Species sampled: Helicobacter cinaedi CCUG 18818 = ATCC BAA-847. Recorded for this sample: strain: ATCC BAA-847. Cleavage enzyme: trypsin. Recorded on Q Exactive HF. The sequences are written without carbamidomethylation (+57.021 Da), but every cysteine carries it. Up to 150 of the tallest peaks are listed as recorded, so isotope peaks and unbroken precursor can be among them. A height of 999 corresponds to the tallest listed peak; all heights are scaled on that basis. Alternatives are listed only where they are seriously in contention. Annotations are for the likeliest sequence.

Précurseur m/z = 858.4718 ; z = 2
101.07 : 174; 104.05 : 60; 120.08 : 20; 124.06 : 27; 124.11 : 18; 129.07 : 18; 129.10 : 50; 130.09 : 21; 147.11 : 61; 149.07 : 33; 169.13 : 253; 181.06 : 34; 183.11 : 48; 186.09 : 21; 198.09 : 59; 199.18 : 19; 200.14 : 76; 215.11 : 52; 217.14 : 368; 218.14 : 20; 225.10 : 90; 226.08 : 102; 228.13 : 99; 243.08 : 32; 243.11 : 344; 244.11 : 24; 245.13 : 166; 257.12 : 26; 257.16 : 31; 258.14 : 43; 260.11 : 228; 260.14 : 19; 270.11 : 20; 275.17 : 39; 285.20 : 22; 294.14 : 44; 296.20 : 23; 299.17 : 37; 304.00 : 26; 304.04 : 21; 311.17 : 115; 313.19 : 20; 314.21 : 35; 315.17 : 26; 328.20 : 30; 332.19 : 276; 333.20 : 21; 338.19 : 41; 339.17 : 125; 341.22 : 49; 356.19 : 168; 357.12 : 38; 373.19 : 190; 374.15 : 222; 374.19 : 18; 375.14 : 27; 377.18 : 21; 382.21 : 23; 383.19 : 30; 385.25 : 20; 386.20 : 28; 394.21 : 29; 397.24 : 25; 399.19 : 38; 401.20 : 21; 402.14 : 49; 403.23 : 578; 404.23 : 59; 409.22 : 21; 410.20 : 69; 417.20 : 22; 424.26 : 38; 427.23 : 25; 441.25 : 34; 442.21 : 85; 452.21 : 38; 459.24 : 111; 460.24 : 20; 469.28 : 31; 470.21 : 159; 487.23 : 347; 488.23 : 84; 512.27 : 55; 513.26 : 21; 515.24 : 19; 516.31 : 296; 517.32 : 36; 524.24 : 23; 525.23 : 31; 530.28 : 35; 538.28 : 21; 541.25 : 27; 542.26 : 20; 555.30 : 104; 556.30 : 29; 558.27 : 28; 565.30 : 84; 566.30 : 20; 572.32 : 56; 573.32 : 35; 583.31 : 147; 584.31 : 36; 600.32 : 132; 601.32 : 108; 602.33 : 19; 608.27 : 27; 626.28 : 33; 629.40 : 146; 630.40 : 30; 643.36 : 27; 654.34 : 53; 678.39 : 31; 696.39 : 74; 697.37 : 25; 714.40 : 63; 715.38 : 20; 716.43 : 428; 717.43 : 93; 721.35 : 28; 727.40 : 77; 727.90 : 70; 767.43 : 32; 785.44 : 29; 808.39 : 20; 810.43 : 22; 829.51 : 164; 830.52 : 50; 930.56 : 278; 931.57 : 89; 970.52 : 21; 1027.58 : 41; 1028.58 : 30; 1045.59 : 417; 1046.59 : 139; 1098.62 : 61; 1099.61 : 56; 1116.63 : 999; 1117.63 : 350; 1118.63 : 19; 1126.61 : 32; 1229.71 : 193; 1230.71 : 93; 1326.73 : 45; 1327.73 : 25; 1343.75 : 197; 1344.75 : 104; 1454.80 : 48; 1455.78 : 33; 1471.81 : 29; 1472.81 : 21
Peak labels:
y1: 147.11
y2: 275.17
y3: 332.19
y4: 403.23
y5: 516.31
y6: 629.40
y7: 716.43
y8: 829.51
y9: 930.56
y10: 1045.59
y11: 1116.63
y12: 1229.71
y13: 1343.75
y14: 1471.81
b2: 245.13
b3: 373.19
b4: 487.23
b5: 600.32
y1-H2O: 129.10
y1-NH3: 130.09
y2-H2O: 257.16
y2-NH3: 258.14
y3-NH3: 315.17
y4-NH3: 386.20
y10-H2O: 1027.58
y11-H2O: 1098.62
y13-NH3: 1326.73
y14-H2O++: 727.40
a2: 217.14
a4: 459.24
a5: 572.32
internal-AG: 129.07
internal-GQ: 186.09
internal-NI-CO: 200.14
internal-QN-CO: 215.11
internal-NI: 228.13
internal-QN: 243.11
internal-AGQ: 257.12
internal-MQ: 260.11
internal-ISL-H2O: 296.20
internal-NIA: 299.17
internal-ISL: 314.21
internal-QNI: 356.19
internal-MQN: 374.15
internal-SLIA: 385.25
internal-IADT: 401.20
internal-DTIS: 417.20
internal-QNIA: 427.23
imm(Q): 101.07
imm(M): 104.05
a2 M+1: 218.14
internal-QN M+1: 244.11
y3 M+1: 333.20
b3 M+1: 374.19
y4 M+1: 404.23
a4 M+1: 460.24
b4 M+1: 488.23
y5 M+1: 517.32
a5 M+1: 573.32
b5 M+1: 601.32
b5 M+2: 602.33
y6 M+1: 630.40
y7 M+1: 717.43
y14-H2O++ M+1: 727.90
y8 M+1: 830.52
y9 M+1: 931.57
y10-H2O M+1: 1028.58
y10 M+1: 1046.59
y11 M+1: 1117.63
y11 M+2: 1118.63
y12 M+1: 1230.71
y13-NH3 M+1: 1327.73
y13 M+1: 1344.75
y14 M+1: 1472.81
Leading candidate: IMQNIADTISLIAGQK - 99%
Modifications: none
Monoisotopic mass: 1714.9288 Da
Precursor mass error: +0.2 ppm
Bonds covered: 14 of 15
Protein match: Large ribosomal subunit protein uL5 (rplE, A0AAI8QGK5)
Residues: 49-64
Stretches of unproven order: I1-M2